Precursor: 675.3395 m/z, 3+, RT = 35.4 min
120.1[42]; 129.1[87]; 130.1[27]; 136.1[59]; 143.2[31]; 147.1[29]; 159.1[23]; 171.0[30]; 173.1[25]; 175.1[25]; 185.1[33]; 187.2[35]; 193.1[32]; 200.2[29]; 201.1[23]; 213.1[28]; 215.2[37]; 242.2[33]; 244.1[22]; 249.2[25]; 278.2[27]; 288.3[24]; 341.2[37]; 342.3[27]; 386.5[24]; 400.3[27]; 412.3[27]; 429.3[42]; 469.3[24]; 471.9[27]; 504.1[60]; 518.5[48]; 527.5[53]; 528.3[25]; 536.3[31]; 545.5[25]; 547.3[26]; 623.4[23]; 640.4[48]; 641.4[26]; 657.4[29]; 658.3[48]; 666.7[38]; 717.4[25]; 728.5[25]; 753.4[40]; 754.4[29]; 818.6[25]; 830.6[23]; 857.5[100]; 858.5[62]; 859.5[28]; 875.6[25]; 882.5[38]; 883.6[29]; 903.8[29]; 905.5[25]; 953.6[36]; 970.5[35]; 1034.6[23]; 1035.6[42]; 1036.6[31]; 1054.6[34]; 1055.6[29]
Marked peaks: 147.1 [y1 +K], 341.2 [y2 +H[+57.0215]], 412.3 [y3 +A], 640.4 [y5 +LD], 753.4 [y6 +L], 882.5 [y7 +E], 953.6 [y8 +A], 1054.6 [y9 +T], 200.2 [b2 +AQ], 728.5 [b6], 857.5 [b7 +E], 429.3 [b7^2], 970.5 [b8 +I], 536.3 [b9^2 +T], 129.1 [y1-H2O], 623.4 [y5-NH3], 527.5 [y4 or b9-H2O^2], 641.4 [y5 isotope], 858.5 [b7 isotope], 1055.6 [y9 isotope]
Possible identities:
#1 AQERENEITAELLDAH[+57.0215]K	highly likely, 90%
Modified residues: carbamidomethylation on H16
Chemical formula: C84H138N26O32
Theoretical neutral mass: 2022.9970 Da
Precursor error: -0.2 ppm
Explained intensity: 38%
Protein: Uncharacterized protein (A0A913WWE5)
Taxon: Exaiptasia diaphana
Observed mass: 2022.997 Da

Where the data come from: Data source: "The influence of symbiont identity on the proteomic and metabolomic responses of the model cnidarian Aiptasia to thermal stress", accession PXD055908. The analysed material came from Exaiptasia diaphana. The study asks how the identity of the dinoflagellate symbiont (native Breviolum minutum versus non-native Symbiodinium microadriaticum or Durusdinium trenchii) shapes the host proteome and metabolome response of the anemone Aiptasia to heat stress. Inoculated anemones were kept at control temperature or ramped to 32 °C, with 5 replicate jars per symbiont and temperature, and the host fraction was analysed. Sample conditions: material: host tissue fraction (symbionts removed). Proteins were cut into peptides with trypsin. Instrument and fragmentation method: Orbitrap Fusion Lumos, HCD. Fragment tolerance: 0.5 m/z.